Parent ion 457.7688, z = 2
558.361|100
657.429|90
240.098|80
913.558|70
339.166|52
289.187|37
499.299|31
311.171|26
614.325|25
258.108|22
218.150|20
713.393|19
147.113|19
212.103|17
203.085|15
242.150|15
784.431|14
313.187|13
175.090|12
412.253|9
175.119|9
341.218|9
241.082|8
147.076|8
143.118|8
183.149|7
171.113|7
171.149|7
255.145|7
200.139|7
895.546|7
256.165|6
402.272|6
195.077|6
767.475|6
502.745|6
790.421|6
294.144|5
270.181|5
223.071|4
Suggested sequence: EQVVGLAAK, probability 0.99
Modified residues: none; Monoisotopic mass: 913.5233 Da; Precursor error: -0.3 ppm; Intensity explained: 61%; Bonds covered: 6 of 8; Species: Mus musculus; Residues whose order the peaks leave open: E1-Q2, V4-G5
What each peak is:
y1	147.113
y2	218.150
y3	289.187
y4	402.272
y6	558.361
y7	657.429
b2	258.108
y2-H2O	200.139
b2-H2O	240.098
b2-NH3	241.082
b3-H2O	339.166
internal-GL-CO	143.118
internal-GL	171.113
internal-GLA	242.150
internal-VVG	256.165
internal-VGL	270.181
internal-GLAA	313.187
internal-VGLA	341.218

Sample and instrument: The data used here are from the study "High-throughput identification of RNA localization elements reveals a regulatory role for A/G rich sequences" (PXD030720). The biological material was derived from Mus musculus. The sample: material: RNA pull-down eluate from differentiated neuronal cell lysate; extract: desthiobiotinylated RNA affinity purification. Cleaved with trypsin. Spectra were acquired on Q Exactive HF. Fragment m/z values are singly charged equivalents where a charge could be assigned, and as recorded otherwise.